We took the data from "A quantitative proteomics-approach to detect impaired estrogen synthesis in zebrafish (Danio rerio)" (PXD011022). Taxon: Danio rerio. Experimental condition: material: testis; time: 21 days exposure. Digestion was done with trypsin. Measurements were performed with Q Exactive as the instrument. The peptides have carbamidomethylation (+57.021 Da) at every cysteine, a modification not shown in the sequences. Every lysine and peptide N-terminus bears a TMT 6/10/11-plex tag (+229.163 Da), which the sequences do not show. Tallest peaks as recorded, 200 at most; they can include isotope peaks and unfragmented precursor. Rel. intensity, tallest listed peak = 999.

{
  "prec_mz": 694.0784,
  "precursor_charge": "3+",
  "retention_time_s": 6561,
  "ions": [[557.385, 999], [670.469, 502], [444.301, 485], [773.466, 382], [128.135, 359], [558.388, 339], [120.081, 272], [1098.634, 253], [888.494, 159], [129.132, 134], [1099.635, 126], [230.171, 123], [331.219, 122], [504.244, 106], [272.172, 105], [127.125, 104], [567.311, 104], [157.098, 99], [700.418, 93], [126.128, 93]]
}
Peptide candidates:
  TLLIPSQPIDLQFIPR, 0.99
Molecular formula: C95[13C]4H163N22[15N]O25
Theoretical neutral mass: 2079.2295 Da
Intensity explained: 96%
Bond coverage: 8 of 15
From protein: Sterol 26-hydroxylase, mitochondrial (cyp27a2, A0AC58JTG1)
Residues: 557-572
Taxon: Danio rerio
Measured neutral mass: 2079.213 Da
Fragment matches:
120.081,imm F
126.128,reporter ion
127.125,reporter ion
128.135,reporter ion
129.132,reporter ion
230.171,whole tag
272.172,y2
331.219,b1
444.301,b2
504.244,int(DLQF)
557.385,b3
558.388,b3 iso1
567.311,int(PIDLQ)
670.469,b4
773.466,y6
888.494,y7
1098.634,y9
1099.635,y9 iso1